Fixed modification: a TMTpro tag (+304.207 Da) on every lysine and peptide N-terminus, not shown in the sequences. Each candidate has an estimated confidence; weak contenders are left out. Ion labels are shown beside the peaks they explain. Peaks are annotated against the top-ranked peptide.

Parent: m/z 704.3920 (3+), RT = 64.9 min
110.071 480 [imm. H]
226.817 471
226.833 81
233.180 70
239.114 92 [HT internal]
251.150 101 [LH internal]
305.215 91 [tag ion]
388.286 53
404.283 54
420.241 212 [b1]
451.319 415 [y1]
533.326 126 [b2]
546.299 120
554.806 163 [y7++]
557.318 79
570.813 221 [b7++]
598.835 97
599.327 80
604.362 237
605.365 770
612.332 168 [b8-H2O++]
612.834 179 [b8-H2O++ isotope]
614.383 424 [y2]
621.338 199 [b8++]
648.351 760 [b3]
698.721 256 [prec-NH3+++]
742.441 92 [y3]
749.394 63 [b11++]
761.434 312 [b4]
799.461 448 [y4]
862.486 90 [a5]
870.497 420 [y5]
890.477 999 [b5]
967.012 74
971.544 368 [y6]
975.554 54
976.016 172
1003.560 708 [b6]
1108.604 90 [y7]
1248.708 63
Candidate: DIDIELHTAGQYK
Estimated confidence: confident
Other contenders: none close
Modified residues: only the fixed ones | Theoretical neutral mass: 2110.1556 Da | Precursor error: -0.7 ppm | Share of listed intensity explained: 75% | Bond coverage: 12 of 12 | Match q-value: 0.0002 | Neutral mass: 2110.154 Da

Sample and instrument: Protease for the digest: trypsin. Run on Orbitrap Fusion Lumos.